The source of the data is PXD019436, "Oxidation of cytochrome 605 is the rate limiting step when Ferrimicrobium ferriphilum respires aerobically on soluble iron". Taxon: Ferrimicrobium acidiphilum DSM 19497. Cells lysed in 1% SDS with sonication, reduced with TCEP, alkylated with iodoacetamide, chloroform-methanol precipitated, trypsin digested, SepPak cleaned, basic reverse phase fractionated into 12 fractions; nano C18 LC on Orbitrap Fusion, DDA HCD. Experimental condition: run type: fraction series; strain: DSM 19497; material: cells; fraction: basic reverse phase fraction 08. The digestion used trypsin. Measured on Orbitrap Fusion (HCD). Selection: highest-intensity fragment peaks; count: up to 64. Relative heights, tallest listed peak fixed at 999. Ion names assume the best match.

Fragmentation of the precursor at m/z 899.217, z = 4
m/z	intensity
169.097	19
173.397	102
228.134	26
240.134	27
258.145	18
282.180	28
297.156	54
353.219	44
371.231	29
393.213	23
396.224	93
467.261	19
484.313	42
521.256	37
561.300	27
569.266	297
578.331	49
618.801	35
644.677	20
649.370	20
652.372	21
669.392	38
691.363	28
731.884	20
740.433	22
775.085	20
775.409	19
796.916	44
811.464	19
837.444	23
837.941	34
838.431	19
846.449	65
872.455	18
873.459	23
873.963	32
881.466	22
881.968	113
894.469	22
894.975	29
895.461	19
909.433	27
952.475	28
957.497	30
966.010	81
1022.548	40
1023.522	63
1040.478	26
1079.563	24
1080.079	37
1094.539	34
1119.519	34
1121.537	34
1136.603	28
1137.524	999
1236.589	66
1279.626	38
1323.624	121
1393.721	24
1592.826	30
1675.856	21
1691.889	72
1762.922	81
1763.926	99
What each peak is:
y10: 1137.524
y10++: 569.266
y12: 1323.624
b19++: 881.968
b19 isotope: 1763.926
int(PALN): 396.224
b21++: 966.010
b19: 1762.922
b18: 1691.889
y11: 1236.589
b18++: 846.449
b17++: 796.916
b4-H2O: 353.219
b5: 484.313
b22++: 1022.548
b7: 669.392
y5: 521.256
y11++: 618.801
y10-H2O: 1119.519
b18-NH3++: 837.941
b19-NH3++ isotope: 873.963
b17: 1592.826
b21-NH3++: 957.497
b4: 371.231
int(PAL): 282.180
y7: 691.363
b3-H2O: 240.134
int(LN): 228.134
y9: 1040.478
b18-H2O++: 837.444
b19-NH3++: 873.459
b8: 740.433
b7-NH3: 652.372
b9: 811.464
int(AP): 169.097
b3: 258.145
Likeliest peptide: AVSLLNAAAGNGIAHTMVAPALNLSVPM[Oxidation]W[Oxidation]GLSGTEK
Reliability: 0.95
Alternative assignments: none
PTMs: oxidation on M28 and oxidation on W29
Matched intensity: 77%
Taxon: Ferrimicrobium acidiphilum